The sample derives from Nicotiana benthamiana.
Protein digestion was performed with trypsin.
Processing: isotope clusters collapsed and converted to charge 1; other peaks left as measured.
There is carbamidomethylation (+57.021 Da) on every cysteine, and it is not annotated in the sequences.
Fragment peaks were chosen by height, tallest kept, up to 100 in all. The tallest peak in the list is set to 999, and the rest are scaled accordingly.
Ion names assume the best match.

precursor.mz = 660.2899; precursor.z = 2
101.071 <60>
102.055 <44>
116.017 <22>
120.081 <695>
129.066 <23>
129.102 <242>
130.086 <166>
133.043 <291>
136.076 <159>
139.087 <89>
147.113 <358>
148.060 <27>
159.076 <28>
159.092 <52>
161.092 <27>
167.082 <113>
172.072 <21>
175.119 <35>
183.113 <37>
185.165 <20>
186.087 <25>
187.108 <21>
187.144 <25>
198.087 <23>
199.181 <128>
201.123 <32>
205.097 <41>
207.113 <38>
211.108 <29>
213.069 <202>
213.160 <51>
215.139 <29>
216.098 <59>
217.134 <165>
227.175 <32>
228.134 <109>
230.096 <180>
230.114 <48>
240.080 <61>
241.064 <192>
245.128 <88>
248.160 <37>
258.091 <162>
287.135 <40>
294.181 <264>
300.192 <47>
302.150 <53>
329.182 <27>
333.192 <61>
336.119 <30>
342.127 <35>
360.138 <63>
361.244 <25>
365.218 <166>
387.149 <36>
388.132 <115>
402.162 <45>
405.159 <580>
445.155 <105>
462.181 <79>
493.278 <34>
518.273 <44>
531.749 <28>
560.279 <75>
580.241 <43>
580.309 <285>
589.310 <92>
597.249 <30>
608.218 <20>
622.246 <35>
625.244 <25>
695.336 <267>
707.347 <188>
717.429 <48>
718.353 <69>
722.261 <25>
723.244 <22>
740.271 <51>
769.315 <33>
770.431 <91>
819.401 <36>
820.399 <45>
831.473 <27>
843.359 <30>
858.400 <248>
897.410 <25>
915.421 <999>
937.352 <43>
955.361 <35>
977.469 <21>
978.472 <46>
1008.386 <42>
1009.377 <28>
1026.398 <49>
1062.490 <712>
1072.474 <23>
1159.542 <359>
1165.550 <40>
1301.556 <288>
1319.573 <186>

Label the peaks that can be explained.
147.11 (y1 +K) | 294.18 (y2 +F) | 365.22 (y3 +A) | 493.28 (y4 +Q) | 580.31 (y5 +S) | 695.34 (y6 +D) | 858.40 (y7 +Y) | 915.42 (y8 +G) | 1062.49 (y9 +F) | 531.75 (y9²⁺) | 1159.54 (y10 +P) | 258.09 (b2 +CP) | 405.16 (b3 +F) | 462.18 (b4 +G) | 625.24 (b5 +Y) | 740.27 (b6 +D) | 955.36 (b8 +SQ) | 1026.40 (b9 +A) | 129.10 (y1-H2O) | 130.09 (y1-NH3) | 897.41 (y8-H2O) | 240.08 (b2-H2O) | 387.15 (b3-H2O) | 722.26 (b6-H2O) | 937.35 (b8-H2O) | 1008.39 (b9-H2O) | 1009.38 (b9-NH3) | 133.04 (a1) | 230.10 (a2) | 597.25 (a5) | 1319.57 (prec) | 198.09 (int. SQ-H2O) | 205.10 (int. FG) | 216.10 (int. SQ) | 217.13 (int. PF-CO) | 245.13 (int. PF) | 287.14 (int. SQA) | 302.15 (int. PFG) | 336.12 (int. GYD) | 402.16 (int. DSQA) | 580.24 (int. PFGYD) | 101.07 (Q immonium) | 120.08 (F immonium) | 136.08 (Y immonium)

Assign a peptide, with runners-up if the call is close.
{"CPFGYDSQAFK": 0.99}